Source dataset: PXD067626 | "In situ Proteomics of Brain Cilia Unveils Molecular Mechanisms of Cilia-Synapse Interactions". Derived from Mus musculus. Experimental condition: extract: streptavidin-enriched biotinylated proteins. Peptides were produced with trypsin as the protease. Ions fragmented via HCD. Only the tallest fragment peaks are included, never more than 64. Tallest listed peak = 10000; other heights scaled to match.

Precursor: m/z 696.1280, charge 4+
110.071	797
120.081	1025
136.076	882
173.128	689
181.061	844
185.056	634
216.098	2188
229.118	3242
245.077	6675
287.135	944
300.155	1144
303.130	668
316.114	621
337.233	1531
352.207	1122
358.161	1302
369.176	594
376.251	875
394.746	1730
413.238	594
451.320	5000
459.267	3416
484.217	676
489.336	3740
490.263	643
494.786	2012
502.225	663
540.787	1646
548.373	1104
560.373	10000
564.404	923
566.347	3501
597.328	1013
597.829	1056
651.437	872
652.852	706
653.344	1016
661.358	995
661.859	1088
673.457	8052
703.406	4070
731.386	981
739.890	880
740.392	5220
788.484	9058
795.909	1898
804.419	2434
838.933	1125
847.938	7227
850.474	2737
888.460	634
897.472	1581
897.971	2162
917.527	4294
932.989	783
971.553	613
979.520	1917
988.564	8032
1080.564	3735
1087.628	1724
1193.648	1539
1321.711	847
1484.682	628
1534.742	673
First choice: (+304.21)-ALALDEAVSQSAQITEFHDK(+304.21) (firm)
Modifications: a TMTpro tag on the N-terminus and a TMTpro tag on K20; Formula: C110[13C]14H199N27[15N]4O40; Monoisotopic mass: 2780.4842 Da; Precursor error: -0.5 ppm; Cleavages seen: 18 of 19; Protein: Microtubule-actin crosslinking factor 1 (Macf1, A0A0A0MQH5); Species: Mus musculus; Precursor neutral mass: 2780.483 Da
Peak annotations: immonium H = 110.071; immonium F = 120.081; int(SQ) = 216.098; int(LD) = 229.118; int(DE) = 245.077; int(QSA) = 287.135; int(ALD) = 300.155; int(SQS) = 303.130; int(DEA) = 316.114; y3^2 = 352.207; int(LDE) = 358.161; b1 = 376.251; int(LALD) = 413.238; y1 = 451.320; b2 = 489.336; y5^2 = 490.263; y6^2 = 540.787; b3 = 560.373; y2 = 566.347; y7^2 = 597.328; y7^2+i = 597.829; y8^2 = 661.358; y8^2+i = 661.859; b4 = 673.457; y3 = 703.406; y10-H2O^2 = 731.386; y10^2 = 740.392; b5 = 788.484; y11-NH3^2 = 795.909; y11^2 = 804.419; y12-H2O^2 = 838.933; y12^2 = 847.938; y4 = 850.474; y13-H2O^2 = 888.460; y13^2 = 897.472; y13^2+i = 897.971; b6 = 917.527; y14^2 = 932.989; y5 = 979.520; b7 = 988.564; y6 = 1080.564; b8 = 1087.628; y7 = 1193.648; y8 = 1321.711